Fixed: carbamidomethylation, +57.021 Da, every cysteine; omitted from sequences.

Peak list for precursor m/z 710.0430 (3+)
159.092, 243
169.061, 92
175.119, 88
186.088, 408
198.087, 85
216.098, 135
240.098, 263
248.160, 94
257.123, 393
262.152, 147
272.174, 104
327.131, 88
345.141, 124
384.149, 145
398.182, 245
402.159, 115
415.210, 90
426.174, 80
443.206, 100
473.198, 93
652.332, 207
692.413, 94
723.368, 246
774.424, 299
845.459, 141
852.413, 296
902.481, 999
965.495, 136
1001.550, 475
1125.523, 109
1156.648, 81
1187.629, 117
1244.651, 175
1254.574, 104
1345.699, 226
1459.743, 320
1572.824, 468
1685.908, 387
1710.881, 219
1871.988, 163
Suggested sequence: ANAWLLNTGWVGAGATQGGKR
Confidence: very high, 99%
PTMs: none
Theoretical neutral mass: 2127.0974 Da
Error: +4.6 ppm
Intensity explained: 68%
Backbone bonds with an ion: 13 of 20
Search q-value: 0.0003
Measured neutral mass: 2127.107 Da
Fragment matches: 175.119 -> y1, 774.424 -> y8, 845.459 -> y9, 902.481 -> y10, 1001.550 -> y11, 1187.629 -> y12, 1244.651 -> y13, 1345.699 -> y14, 1459.743 -> y15, 1572.824 -> y16, 1685.908 -> y17, 1871.988 -> y18, 186.088 -> b2, 257.123 -> b3, 443.206 -> b4, 169.061 -> b2-NH3, 240.098 -> b3-NH3, 426.174 -> b4-NH3, 415.210 -> a4, 198.087 -> int NT-H2O, 216.098 -> int NT, 159.092 -> immonium W

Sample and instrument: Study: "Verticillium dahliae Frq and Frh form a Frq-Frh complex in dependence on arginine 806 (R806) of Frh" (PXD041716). The sample was sourced from Verticillium dahliae JR2. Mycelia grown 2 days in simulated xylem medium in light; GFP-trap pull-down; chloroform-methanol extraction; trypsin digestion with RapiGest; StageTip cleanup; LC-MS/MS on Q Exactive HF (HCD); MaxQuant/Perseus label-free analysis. Sample details: strain: JR2; material: mycelium; medium: simulated xylem medium; time: 2 days; extract: GFP pull-down eluate. Proteins were proteolysed with trypsin. The mass spectrometer used for acquisition was Q Exactive HF. Note that fragments of known charge are reported as if singly charged.